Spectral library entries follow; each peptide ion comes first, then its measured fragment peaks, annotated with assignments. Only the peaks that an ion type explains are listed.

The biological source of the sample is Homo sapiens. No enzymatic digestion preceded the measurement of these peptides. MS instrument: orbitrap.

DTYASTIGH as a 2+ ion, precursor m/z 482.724
88.040	4	a1
110.072	12	imm. H
136.076	100	imm. Y
156.077	22	y1
159.076	5	internal AS
189.087	19	a2
199.071	3	b2-H2O
207.113	7	internal YA-CO
213.099	25	y2
215.139	5	internal TI
217.082	8	b2
235.108	4	internal YA
326.182	7	y3
362.136	8	b3-H2O
427.229	3	y4
514.260	13	y5
585.298	13	y6
748.356	6	y7
Chance of being right: 0.99